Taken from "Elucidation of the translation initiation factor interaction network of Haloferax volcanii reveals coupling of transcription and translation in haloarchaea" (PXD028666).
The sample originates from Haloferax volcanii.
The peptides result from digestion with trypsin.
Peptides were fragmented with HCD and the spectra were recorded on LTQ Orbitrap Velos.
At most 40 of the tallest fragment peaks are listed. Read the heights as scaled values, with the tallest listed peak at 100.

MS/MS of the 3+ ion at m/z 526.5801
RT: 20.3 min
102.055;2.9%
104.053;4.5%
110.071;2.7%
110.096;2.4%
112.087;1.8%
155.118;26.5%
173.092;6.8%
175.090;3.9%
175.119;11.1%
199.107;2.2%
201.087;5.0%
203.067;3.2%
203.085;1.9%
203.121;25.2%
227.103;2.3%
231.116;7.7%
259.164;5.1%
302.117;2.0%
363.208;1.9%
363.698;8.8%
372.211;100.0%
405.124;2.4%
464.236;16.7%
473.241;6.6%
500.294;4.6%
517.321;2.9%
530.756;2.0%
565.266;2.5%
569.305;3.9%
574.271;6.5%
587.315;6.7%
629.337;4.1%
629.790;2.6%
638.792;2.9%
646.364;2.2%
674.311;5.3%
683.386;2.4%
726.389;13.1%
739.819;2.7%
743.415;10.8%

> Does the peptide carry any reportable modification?
No reportable modification.

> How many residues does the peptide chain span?
Peptide length = 14 residues.

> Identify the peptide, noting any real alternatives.
VMAESDSDPESVRR (confident, 99%)

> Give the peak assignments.
imm(E): 102.055
imm(M): 104.053
imm(R-NH3): 112.087
int(AE-CO): 173.092
int(MA-CO): 175.090
y1: 175.119
int(PE-CO): 199.107
int(AE): 201.087
int(SD): 203.067
int(MA): 203.085
a2: 203.121
int(PE): 227.103
b2: 231.116
y4²⁺: 259.164
y6-H2O²⁺: 363.208
y6-NH3²⁺: 363.698
y6²⁺: 372.211
int(SDSD): 405.124
y8-H2O²⁺: 464.236
y8²⁺: 473.241
y4-NH3: 500.294
y4: 517.321
y9²⁺: 530.756
y10-H2O²⁺: 565.266
int(PESVR): 569.305
y10²⁺: 574.271
y5-NH3: 629.337
y11-H2O²⁺: 629.790
y11²⁺: 638.792
y5: 646.364
y12²⁺: 674.311
y6-NH3: 726.389
y6: 743.415